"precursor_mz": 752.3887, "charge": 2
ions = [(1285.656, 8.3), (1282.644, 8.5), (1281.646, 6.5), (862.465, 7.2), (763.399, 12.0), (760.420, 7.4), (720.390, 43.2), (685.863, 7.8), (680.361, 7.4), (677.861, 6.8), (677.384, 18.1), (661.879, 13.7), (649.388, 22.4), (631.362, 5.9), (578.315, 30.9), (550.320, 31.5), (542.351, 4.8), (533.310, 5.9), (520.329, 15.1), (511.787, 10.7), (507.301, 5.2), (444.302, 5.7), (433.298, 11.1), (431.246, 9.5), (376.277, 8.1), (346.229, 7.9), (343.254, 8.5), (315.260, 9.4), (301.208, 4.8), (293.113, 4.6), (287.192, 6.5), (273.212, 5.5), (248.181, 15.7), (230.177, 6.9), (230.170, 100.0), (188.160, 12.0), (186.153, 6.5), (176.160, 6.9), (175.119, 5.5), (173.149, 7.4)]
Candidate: [+229.1629]-GSGFVM[+15.9949]C[+57.0215]SGK[+229.1629]
Match confidence: 99%
Calculated monoisotopic mass: 1502.7627 Da | Share of listed intensity explained: 65% | Precursor neutral mass: 1502.763 Da | Residues the ladder does not order: S2-G3
Ion assignments:
230.170  intact tag
287.192  b(1)
346.229  a(2)
376.277  y(1)
431.246  b(3)
433.298  y(2)
520.329  y(3)
550.320  a(4)
578.315  b(4)
649.388  a(5)
677.384  b(5)
680.361  y(4)
720.390  precursor-CH4SO^2+
760.420  b(6)-CH4SO
763.399  y(5)-CH4SO
862.465  y(6)-CH4SO

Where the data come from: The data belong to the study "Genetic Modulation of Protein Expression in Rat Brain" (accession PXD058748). The sample was prepared from Rattus norvegicus. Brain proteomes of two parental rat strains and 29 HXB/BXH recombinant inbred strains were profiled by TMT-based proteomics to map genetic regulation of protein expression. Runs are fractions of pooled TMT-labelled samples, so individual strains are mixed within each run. Conditions of this sample: material: whole brain. Digestion protease: trypsin. Peptides were fragmented with HCD and the spectra were recorded on Orbitrap Fusion.